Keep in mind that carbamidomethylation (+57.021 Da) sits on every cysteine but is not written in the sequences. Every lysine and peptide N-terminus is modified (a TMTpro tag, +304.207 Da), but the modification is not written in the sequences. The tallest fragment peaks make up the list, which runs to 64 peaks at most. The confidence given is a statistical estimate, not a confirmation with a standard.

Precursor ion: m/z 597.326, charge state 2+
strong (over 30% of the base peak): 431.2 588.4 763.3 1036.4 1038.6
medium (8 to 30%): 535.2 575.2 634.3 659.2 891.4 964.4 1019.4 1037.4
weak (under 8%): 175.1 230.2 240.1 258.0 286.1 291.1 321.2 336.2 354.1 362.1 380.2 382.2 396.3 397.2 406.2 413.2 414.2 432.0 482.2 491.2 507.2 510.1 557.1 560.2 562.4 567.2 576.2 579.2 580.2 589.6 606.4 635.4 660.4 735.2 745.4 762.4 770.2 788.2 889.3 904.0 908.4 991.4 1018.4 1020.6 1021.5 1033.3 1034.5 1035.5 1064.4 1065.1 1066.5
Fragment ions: 175.1 = y1 +R, 431.2 = y3 +QQ, 560.2 = y4 +E, 659.2 = y5 +V, 788.2 = y6 +E, 406.2 = b1 +T, 535.2 = b2 +E, 634.3 = b3 +V, 763.3 = b4 +E, 891.4 = b5 +Q, 1019.4 = b6 +Q, 286.1 = y2-NH3, 413.2 = y3-H2O, 588.4 = precursor-H2O^2+, 432.0 = y3 isotope, 635.4 = b3 isotope, 660.4 = y5 isotope, 1020.6 = b6 isotope
Peptide candidates:
  TEVEQQR (prob. 99%)
Formula: C43[13C]7H85N13[15N]2O18; Calculated monoisotopic mass: 1192.6373 Da; Explained intensity: 42%; Source protein: Protein Niban 1 (NIBAN1, Q9BZQ8); Position in protein: 46-52; Organism: Homo sapiens; Precursor neutral mass: 1192.637 Da

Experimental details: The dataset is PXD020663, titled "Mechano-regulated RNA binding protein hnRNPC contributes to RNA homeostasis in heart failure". Sample species: Homo sapiens. The proteins underwent trypsin digestion. The mass spectrometer used was Orbitrap Fusion Lumos, with CID as the fragmentation method. Fragment m/z values are accurate only to about 0.5.